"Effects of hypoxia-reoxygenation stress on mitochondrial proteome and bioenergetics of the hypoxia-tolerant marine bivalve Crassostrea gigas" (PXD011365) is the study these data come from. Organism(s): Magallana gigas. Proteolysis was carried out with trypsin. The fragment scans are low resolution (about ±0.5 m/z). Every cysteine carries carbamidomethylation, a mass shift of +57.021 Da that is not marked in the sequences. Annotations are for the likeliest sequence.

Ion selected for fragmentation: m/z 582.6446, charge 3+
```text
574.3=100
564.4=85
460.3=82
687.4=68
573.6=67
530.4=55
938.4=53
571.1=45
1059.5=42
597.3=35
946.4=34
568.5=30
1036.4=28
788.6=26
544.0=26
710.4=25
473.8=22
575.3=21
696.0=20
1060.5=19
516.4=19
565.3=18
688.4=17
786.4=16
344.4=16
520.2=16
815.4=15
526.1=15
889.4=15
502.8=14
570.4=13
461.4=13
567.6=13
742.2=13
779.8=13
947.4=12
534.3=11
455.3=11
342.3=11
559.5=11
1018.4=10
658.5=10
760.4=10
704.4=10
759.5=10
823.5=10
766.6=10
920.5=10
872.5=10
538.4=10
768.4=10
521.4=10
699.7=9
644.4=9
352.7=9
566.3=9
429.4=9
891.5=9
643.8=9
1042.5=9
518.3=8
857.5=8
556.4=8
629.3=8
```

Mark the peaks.
460.3 [y4], 574.3 [y5 +N], 687.4 [y6 +I], 344.4 [y6 2+], 857.5 [y8 +GI], 429.4 [y8 2+], 502.8 [y9 2+ +F], 559.5 [y10 2+ +L], 788.6 [y14 2+], 629.3 [b6], 889.4 [b8 +LF], 946.4 [b9 +G], 473.8 [b9 2+], 1059.5 [b10 +I], 530.4 [b10 2+], 643.8 [b12 2+ +IN], 786.4 [b15 2+ +PST], 461.4 [y4 isotope], 575.3 [y5 isotope], 688.4 [y6 isotope], 947.4 [b9 isotope], 1060.5 [b10 isotope]

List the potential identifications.
AVTNNELFGIINPSTR - 99%